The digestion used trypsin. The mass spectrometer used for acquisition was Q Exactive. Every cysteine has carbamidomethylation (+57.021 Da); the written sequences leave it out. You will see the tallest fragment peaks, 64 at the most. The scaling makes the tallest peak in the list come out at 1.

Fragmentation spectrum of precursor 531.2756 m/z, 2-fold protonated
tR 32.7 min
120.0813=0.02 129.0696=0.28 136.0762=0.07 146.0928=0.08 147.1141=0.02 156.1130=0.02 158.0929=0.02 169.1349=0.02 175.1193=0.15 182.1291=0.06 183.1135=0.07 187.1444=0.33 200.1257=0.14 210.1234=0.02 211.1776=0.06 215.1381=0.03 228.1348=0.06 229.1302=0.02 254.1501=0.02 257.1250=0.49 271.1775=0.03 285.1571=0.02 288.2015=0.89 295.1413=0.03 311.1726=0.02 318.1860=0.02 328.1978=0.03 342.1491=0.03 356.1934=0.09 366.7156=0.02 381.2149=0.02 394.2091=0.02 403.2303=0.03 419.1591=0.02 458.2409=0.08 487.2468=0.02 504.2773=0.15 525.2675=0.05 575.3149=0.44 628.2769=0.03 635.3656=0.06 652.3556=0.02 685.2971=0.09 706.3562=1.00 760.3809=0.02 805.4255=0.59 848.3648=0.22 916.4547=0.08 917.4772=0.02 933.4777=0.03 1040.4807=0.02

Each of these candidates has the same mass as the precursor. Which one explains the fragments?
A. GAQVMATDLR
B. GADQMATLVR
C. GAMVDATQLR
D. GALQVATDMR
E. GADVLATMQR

A (GAQVMATDLR).

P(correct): 0.99
Matched peaks: 158.0929: y1-NH3 | 175.1193: y1 | 228.1348: internal QV | 229.1302: a3 | 257.1250: b3 | 271.1775: y2-NH3 | 288.2015: y2 | 328.1978: a4 | 356.1934: b4 | 394.2091: y7-H2O++ | 403.2303: y3 | 419.1591: internal MATD | 458.2409: y8-H2O++ | 487.2468: y4-NH3 | 504.2773: y4 | 575.3149: y5 | 706.3562: y6 | 805.4255: y7 | 916.4547: y8-NH3 | 933.4777: y8
Further peaks fit a co-eluting peptide: TIYCGSFSK (2+, m/z 531.75): 147.1141: y1 | 215.1381: b2 | 381.2149: y3 | 525.2675: y5 | 685.2971: y6 | 848.3648: y7